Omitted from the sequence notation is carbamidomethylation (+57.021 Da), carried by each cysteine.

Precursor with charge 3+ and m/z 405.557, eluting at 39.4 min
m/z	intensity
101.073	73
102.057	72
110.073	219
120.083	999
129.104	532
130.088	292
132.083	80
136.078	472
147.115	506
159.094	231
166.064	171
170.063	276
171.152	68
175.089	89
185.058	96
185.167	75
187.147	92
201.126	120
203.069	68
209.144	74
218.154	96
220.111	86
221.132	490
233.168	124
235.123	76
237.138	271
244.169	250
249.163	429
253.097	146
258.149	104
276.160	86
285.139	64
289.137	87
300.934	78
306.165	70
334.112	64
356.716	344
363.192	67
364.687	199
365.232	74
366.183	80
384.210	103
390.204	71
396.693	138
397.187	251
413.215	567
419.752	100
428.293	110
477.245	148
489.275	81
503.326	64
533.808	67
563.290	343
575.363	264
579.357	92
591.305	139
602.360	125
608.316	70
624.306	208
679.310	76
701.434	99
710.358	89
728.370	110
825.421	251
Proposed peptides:
1) IYLPHSDLEK: secure
Elemental formula: C56H87N13O17 | Explained intensity: 36% | Cleavages seen: 5 of 9 | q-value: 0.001
Identified fragments: 102.057 -> imm. E, 110.073 -> imm. H, 129.104 -> y1-H2O+, 130.088 -> y1-NH3+, 136.078 -> imm. Y, 147.115 -> y1+, 249.163 -> a2+, 258.149 -> y2-H2O+, 276.160 -> y2+, 364.687 -> y6++, 413.215 -> y7++, 591.305 -> y5+, 679.310 -> internal-PHSDLE, 710.358 -> y6-H2O+, 728.370 -> y6+, 825.421 -> y7+
Probably co-isolated: FIDHVLVNEK (3+, m/z 405.23): 390.204 -> y3+, 489.275 -> y4+, 602.360 -> y5+, 701.434 -> y6+

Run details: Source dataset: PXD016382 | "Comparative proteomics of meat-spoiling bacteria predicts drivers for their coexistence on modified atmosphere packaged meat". Sample conditions: material: bacterial cells; medium: meat simulation medium; time: exponential growth phase. The proteins had been digested by trypsin. Instrument: Q Exactive HF-X; fragmentation: HCD.